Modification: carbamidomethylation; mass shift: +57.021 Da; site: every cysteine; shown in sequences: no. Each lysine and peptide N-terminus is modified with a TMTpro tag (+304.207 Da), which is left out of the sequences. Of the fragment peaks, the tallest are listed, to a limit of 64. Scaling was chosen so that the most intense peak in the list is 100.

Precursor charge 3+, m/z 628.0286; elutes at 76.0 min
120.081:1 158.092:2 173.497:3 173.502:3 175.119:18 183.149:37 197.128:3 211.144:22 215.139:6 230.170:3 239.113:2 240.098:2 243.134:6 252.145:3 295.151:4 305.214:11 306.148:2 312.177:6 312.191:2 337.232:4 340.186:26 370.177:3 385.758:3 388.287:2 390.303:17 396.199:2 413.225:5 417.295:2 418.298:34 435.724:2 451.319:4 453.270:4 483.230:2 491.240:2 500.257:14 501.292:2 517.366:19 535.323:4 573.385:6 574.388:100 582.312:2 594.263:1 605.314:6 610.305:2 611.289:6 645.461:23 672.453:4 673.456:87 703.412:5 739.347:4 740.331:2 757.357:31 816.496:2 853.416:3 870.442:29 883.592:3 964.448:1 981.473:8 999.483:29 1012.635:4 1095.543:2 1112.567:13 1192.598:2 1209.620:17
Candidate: IVGVPLELEQSTHR
How sure: 99%
Modified residues: only the fixed ones
Calculated monoisotopic mass: 1881.0645 Da
Error: -0.3 ppm
Intensity explained: 91%
Measured neutral mass: 1881.064 Da
Residues whose order the peaks leave open: E9-Q10
Peaks accounted for: y1-NH3 158.092 | y1 175.119 | internal PL-CO 183.149 | internal VP 197.128 | internal PL 211.144 | internal LE-CO 215.139 | internal TH 239.113 | internal LE 243.134 | y2-NH3 295.151 | cleaved tag 305.214 | y5-NH3 2+ 306.148 | y2 312.177 | internal PLE 340.186 | y6-H2O 2+ 370.177 | a1 390.303 | y3-NH3 396.199 | y3 413.225 | b1 418.298 | y7 2+ 435.724 | internal PLEL 453.270 | y4-NH3 483.230 | y8-H2O 2+ 491.240 | y4 500.257 | b2 517.366 | b3 574.388 | internal PLELE 582.312 | y10 2+ 605.314 | y5-H2O 610.305 | y5-NH3 611.289 | a4 645.461 | b4 673.456 | y6-H2O 739.347 | y6-NH3 740.331 | y6 757.357 | y7-NH3 853.416 | y7 870.442 | b6 883.592 | y8-H2O 981.473 | y8 999.483 | b7 1012.635 | y9-NH3 1095.543 | y9 1112.567 | y10-NH3 1192.598 | y10 1209.620

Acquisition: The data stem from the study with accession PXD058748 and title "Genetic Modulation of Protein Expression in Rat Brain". Organism(s): Rattus norvegicus. The peptides result from digestion with trypsin. The spectra come from Orbitrap Fusion, and fragmentation was by HCD.